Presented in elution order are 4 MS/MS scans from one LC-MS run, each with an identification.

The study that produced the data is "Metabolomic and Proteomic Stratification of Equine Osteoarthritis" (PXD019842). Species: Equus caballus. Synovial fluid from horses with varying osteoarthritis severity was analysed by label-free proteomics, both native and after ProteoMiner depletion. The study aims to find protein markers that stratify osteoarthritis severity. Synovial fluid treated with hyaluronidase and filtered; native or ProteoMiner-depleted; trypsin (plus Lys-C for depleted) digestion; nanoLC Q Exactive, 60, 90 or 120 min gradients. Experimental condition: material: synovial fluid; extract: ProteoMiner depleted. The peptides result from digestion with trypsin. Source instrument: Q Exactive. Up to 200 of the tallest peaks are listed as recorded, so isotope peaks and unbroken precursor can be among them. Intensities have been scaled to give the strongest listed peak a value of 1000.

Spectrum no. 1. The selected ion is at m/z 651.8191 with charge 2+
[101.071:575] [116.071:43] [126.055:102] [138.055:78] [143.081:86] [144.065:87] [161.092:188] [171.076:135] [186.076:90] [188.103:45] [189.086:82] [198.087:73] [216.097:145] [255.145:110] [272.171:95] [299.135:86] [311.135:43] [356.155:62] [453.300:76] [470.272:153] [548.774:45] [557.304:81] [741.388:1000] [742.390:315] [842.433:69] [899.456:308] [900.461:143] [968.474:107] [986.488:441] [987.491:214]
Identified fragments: 741.388 = y7 | 101.071 = Imm-Q | 986.488 = y10 | 742.390 = y7 M+1 | 899.456 = y9 | 987.491 = y10 M+1 | 161.092 = a2 | 470.272 = y4 | 216.097 = internal SQ | 900.461 = y9 M+1 | 171.076 = b2-H2O | 255.145 = y2-NH3 | 968.474 = y10-H2O | 272.171 = y2 | 299.135 = b3-H2O | 189.086 = b2 | 557.304 = y5 | 198.087 = internal SQ-H2O | 842.433 = y8 | 188.103 = internal SQ-CO | 548.774 = y11-H2O²⁺
Proposed sequence: TSQSGTPSSPTPR (firm)
Elemental formula: C52H87N17O22 | Measured neutral mass: 1301.624 Da

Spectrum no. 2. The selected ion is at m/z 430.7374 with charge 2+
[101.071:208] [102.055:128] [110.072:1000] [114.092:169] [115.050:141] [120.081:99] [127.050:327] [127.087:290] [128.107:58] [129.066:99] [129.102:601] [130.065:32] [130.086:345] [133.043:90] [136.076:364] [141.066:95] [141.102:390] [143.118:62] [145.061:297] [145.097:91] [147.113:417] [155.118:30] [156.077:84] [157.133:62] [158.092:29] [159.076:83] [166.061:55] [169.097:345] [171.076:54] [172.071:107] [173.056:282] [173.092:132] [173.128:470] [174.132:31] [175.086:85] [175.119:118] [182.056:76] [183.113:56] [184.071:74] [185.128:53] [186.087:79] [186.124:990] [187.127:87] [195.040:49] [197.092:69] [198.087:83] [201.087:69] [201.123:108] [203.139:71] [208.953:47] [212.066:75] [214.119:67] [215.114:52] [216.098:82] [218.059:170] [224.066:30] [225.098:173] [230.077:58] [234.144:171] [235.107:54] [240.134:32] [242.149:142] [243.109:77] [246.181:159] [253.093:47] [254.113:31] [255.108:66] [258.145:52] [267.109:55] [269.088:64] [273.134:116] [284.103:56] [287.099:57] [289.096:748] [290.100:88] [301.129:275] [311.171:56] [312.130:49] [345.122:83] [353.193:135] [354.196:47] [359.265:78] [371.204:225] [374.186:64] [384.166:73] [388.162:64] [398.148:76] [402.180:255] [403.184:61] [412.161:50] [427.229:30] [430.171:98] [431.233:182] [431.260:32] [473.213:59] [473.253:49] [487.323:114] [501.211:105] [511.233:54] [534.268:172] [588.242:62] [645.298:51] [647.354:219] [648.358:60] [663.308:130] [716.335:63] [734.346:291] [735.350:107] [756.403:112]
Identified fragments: 186.124 = a2 | 129.102 = y1-H2O | 147.113 = y1 | 130.086 = y1-NH3 | 647.354 = y6 | 246.181 = y2 | 487.323 = y5 | 133.043 = Imm-C(cam) | 187.127 = a2 M+1 | 359.265 = y3 | 197.092 = b2-NH3 | 214.119 = b2 | 648.358 = y6 M+1
Proposed sequence: NVC(cam)GALVK (firm)
Elemental formula: C36H65N11O11S | Measured neutral mass: 859.460 Da

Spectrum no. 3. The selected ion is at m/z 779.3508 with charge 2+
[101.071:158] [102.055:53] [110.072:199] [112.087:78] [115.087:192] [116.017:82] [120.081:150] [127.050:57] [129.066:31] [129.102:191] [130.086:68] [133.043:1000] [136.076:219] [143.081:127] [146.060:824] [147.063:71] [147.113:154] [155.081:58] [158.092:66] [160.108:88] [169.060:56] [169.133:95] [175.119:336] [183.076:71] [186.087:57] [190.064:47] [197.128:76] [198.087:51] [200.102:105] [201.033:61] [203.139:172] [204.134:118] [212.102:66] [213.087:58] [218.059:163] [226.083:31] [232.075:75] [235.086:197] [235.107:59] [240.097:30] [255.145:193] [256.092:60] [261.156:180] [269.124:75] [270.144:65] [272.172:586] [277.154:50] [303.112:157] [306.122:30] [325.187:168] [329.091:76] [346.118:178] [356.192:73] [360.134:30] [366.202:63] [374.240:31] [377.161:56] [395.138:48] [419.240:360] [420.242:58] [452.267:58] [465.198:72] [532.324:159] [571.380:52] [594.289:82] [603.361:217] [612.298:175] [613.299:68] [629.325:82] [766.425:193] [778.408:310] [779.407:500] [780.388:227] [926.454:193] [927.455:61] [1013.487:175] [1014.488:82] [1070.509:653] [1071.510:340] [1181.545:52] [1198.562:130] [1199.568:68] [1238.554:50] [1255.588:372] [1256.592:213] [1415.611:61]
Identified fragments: 133.043 = Imm-C(cam) | 1070.509 = y9 | 272.172 = y2 | 1255.588 = y11 | 419.240 = y3 | 1071.510 = y9 M+1 | 175.119 = y1 | 136.076 = Imm-Y | 603.361 = y5 | 1256.592 = y11 M+1 | 255.145 = y2-NH3 | 766.425 = y6 | 926.454 = y7 | 115.087 = a2 | 346.118 = internal C(cam)GQ | 1013.487 = y8 | 218.059 = internal C(cam)G | 532.324 = y4 | 101.071 = Imm-Q | 303.112 = b3 | 120.081 = Imm-F | 1198.562 = y10 | 143.081 = b2 | 1014.488 = y8 M+1 | 112.087 = Imm-R-NH3 | 232.075 = internal AC(cam) | 1199.568 = y10 M+1 | 158.092 = y1-NH3 | 927.455 = y7 M+1 | 1415.611 = y12 | 235.107 = internal YA | 420.242 = y3 M+1 | 186.087 = internal GQ | 1181.545 = y10-NH3 | 1238.554 = y11-NH3 | 395.138 = internal C(cam)YA | 190.064 = internal C(cam)G-CO | 360.134 = b4
Proposed sequence: AAC(cam)GQGSC(cam)YALFPR (firm)
Elemental formula: C66H100N20O20S2 | Measured neutral mass: 1556.687 Da

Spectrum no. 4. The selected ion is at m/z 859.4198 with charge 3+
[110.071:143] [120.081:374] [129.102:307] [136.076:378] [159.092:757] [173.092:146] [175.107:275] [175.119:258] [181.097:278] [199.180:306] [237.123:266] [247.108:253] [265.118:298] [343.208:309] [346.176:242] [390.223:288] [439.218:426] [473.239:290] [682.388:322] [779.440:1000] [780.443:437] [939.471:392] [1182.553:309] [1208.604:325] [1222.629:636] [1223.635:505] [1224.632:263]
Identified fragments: 779.440 = y7 | 159.092 = Imm-W | 780.443 = y7 M+1 | 939.471 = y8 | 1208.604 = y11 | 682.388 = y6 | 343.208 = y3 | 1182.553 = b11 | 199.180 = a2 | 390.223 = y7²⁺ | 175.119 = y1 | 173.092 = internal TA | 110.071 = Imm-H
Proposed sequence: LIDALESHSDTWPTAC(cam)PPLEPAR (good)
Elemental formula: C113H174N30O37S | Measured neutral mass: 2575.238 Da